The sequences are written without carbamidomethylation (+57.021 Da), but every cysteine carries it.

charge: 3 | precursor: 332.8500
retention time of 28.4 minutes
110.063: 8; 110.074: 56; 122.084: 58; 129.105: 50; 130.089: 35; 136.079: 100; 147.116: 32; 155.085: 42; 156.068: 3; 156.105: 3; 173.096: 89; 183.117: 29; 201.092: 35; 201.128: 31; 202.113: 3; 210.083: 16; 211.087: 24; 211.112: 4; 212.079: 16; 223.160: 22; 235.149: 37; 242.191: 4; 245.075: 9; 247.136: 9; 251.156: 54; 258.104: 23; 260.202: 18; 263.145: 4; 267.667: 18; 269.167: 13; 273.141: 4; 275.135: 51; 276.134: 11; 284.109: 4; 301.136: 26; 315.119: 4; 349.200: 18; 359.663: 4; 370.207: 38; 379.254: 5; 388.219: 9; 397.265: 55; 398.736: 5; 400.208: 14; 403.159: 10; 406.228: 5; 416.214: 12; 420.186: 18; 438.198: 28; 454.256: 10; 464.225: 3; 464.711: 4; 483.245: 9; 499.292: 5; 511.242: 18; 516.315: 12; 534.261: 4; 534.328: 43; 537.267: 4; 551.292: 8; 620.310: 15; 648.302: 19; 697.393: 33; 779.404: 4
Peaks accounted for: 110.074 = imm(H), 779.404 = y6-NH3
Rank 1: AEVYHHLK
Probability correct: 60%
Observed mass: 995.528 Da

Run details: The sample was obtained from Homo sapiens. Acquired with HCD fragmentation.